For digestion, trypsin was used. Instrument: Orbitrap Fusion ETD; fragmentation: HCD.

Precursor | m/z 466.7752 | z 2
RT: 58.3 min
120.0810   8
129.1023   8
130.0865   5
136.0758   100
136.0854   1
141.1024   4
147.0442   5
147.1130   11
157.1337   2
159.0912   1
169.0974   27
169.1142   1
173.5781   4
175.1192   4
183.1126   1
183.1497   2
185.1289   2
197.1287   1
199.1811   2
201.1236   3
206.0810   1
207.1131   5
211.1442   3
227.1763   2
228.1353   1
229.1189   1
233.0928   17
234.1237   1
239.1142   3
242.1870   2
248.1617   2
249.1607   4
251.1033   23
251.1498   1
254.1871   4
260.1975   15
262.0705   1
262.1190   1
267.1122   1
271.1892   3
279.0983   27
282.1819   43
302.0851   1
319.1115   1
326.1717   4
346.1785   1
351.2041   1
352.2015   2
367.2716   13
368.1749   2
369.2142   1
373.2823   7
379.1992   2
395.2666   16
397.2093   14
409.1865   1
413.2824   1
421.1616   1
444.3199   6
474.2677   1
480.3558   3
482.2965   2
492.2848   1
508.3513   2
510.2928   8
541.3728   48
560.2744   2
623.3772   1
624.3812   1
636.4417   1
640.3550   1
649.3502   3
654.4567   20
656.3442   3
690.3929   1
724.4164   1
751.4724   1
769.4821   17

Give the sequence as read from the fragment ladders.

The precursor is at m/z 466.7752, its charge is 2+, and its neutral mass is 931.536 Da.

The y series is read from the C-terminus and starts from water plus a proton (19.018):
y1 147.1130: +128.0952 = K
y2 260.1975: +113.0845 = L/I
y3 373.2823: +113.0848 = L/I
y4 444.3199: +71.0376 = A
y5 541.3728: +97.0529 = P
y6 654.4567: +113.0839 = L/I
y7 769.4821: +115.0254 = D
From the end of the y ladder to the whole peptide (MH+): 163.06 = Y

b-ion series, N-terminus onward, starting at 1.007 (a proton):
b2 279.0983: +278.0910 = maybe D + Y, or F + M, or M + M(+15.99); order not shown
b(n) 560.2744: +281.1761 = a gap, not read here
From the last b ion to the whole peptide (MH+, less water): 354.26 = a gap, not read here

The peptide comes out as YDLPAIIK, calculated mass 931.538 Da. Caveat: nothing in these steps tells L from I.

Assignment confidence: 0.99
What each peak is: y1 147.11 | y2 260.20 | y3 373.28 | y4 444.32 | y5 541.37 | y5^2 271.19 | y6 654.46 | y7 769.48 | b2 279.10 | b5 560.27 | y1-18 129.10 | y1-17 130.09 | y2-18 242.19 | y7-18 751.47 | a2 251.10 | int(PA-28) 141.10 | int(AI-28) 157.13 | int(PA) 169.10 | int(LP-28) 183.15 | int(AI) 185.13 | int(II-28) 199.18 | int(DL-28) 201.12 | int(LP) 211.14 | int(II) 227.18 | int(DL) 229.12 | int(LPA) 282.18 | int(DLP) 326.17 | int(LPAI) 395.27 | int(DLPA) 397.21 | Imm-Y 136.08